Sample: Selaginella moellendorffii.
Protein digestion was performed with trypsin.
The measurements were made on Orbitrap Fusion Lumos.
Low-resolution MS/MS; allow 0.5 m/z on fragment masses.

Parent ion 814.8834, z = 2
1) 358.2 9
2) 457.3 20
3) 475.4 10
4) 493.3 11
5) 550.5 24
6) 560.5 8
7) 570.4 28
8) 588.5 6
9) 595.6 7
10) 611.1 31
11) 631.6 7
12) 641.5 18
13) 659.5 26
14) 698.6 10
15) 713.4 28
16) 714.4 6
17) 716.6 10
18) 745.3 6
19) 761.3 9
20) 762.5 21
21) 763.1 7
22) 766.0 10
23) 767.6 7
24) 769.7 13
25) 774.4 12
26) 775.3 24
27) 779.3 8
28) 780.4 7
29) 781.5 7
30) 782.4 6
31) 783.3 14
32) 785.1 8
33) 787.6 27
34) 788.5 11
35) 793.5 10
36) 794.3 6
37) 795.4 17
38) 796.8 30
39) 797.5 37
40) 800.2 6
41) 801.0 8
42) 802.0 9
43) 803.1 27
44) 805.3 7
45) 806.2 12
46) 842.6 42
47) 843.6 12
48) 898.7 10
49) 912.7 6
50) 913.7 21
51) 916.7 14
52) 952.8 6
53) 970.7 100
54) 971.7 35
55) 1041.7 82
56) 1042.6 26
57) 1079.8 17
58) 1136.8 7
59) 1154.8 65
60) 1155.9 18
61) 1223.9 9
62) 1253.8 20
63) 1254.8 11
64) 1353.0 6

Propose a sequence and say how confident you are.
EM(+15.99)VVLAGAEYGSGSSR [99%]

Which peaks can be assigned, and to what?
457.3: b(4)-H2O+ or y(9)++
475.4: b(4)+
493.3: y(5)+
550.5: y(6)+
560.5: a(5)+
588.5: b(5)+
631.6: a(6)+
641.5: b(6)-H2O+
659.5: b(6)+
698.6: b(7)-H2O+
713.4: y(7)+
714.4: y(7)+ isotope
716.6: b(7)+
769.7: b(8)-H2O+
787.6: b(8)+
788.5: b(8)+ isotope
806.2: p-H2O++
842.6: y(8)+
843.6: y(8)+ isotope
898.7: b(9)-H2O+
913.7: y(9)+
916.7: b(9)+
970.7: y(10)+
971.7: y(10)+ isotope
1041.7: y(11)+
1042.6: y(11)+ isotope
1079.8: b(10)+
1154.8: y(12)+
1155.9: y(12)+ isotope
1223.9: b(12)+
1253.8: y(13)+
1254.8: y(13)+ isotope
1353.0: y(14)+

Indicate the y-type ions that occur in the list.
y5, y6, y7, y8, y9, y10, y11, y12, y13 and y14.

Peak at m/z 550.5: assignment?
The m/z 550.5 peak is y(6)+, meaning the last 6 residues (GSGSSR), charge 1+.

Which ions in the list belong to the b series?
b4, b5, b6, b7, b8, b9, b10 and b12.